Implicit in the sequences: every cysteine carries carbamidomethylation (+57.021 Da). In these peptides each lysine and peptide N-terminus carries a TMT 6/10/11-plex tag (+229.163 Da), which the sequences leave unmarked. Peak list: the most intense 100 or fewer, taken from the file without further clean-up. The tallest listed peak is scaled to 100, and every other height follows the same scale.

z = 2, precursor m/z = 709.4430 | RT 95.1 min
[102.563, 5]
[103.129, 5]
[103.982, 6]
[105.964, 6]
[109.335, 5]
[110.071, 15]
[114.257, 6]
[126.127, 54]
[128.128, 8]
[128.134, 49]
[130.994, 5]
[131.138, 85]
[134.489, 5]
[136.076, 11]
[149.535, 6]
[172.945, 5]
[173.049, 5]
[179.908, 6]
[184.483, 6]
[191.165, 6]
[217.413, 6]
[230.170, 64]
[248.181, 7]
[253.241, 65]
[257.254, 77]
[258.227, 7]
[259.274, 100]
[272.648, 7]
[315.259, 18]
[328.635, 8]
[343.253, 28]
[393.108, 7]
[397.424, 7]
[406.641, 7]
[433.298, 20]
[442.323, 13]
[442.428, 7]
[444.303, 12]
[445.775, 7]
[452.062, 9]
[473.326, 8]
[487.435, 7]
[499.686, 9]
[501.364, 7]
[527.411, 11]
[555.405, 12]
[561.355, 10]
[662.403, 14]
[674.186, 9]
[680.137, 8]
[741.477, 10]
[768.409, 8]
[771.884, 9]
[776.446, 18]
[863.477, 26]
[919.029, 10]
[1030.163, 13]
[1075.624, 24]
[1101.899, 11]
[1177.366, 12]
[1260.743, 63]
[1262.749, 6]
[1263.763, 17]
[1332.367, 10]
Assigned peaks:
m/z 433.298: y2
m/z 561.355: y3
m/z 662.403: y4
m/z 776.446: y5
m/z 863.477: y6
m/z 1075.624: y8
m/z 343.253: b1
m/z 442.323: b2
m/z 555.405: b3
m/z 315.259: a1
m/z 527.411: a3
m/z 230.170: tag ion
m/z 126.127: tag reporter
m/z 128.128: tag reporter
m/z 128.134: tag reporter
m/z 131.138: tag reporter
What it could be:
- IVLSNTQGK	0.99
Elemental formula: C57[13C]8H114N14[15N]2O18
Error: +0.6 ppm
Share of listed intensity explained: 41%
Backbone bonds with an ion: 7 of 8
Protein match: Ig-like domain-containing protein (MGAL_10B025214, A0A8B6D0N0)
Neutral mass: 1416.871 Da
Order taken from the database: G8-K9

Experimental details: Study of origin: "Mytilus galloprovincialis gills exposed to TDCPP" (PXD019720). In terms of species, the sample is from Mytilus galloprovincialis. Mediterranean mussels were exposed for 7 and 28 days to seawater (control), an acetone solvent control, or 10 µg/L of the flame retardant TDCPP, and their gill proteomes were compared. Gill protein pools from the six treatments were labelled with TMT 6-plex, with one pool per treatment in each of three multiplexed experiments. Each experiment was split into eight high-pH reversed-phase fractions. Sample conditions: run type: fraction series; material: gills; mixed conditions: control, solvent control (acetone) and TDCPP 10 µg/L at 7 and 28 days; extract: high pH reversed-phase peptide fraction; fraction: fraction 7. Enzymatic digestion was performed using trypsin. Acquisition was done on LTQ Orbitrap Elite.